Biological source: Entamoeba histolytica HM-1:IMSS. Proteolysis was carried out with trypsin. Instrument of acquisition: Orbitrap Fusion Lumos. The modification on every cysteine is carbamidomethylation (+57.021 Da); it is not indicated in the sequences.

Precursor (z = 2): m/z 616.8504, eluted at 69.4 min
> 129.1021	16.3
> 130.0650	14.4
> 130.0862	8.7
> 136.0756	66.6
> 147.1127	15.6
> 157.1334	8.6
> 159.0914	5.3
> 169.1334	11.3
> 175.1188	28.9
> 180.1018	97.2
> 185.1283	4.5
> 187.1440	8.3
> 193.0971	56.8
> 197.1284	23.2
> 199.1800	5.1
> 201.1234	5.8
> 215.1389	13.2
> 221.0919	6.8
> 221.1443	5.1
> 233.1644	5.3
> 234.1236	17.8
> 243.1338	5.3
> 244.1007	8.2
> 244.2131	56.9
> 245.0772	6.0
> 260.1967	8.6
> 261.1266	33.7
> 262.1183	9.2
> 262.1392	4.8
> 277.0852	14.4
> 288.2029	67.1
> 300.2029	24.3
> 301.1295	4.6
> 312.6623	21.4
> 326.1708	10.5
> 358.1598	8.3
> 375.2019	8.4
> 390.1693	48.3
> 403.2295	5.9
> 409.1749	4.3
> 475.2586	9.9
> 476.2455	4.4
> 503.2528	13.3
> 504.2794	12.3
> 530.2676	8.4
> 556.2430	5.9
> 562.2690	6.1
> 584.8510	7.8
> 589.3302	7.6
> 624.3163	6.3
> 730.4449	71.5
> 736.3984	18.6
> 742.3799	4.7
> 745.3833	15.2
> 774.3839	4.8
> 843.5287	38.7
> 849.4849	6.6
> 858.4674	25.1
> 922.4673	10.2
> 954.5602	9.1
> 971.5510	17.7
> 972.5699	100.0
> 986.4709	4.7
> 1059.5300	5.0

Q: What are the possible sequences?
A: LM(ox)EIILTDLR (0.99)

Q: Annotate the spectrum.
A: {"175.12": "y1", "288.20": "y2", "403.23": "y3", "504.28": "y4", "730.44": "y6", "843.53": "y7", "972.57": "y8", "261.13": "b2", "390.17": "b3", "503.25": "b4", "954.56": "y8-H2O", "197.13": "b2-CH4SO", "326.17": "b3-CH4SO", "475.26": "a4", "584.85": "precursor-CH4SO²⁺"}

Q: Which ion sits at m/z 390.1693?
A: m/z 390.1693 represents b3, namely the first 3 residues (LME), charge 1+.

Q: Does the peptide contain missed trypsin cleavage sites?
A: No, none.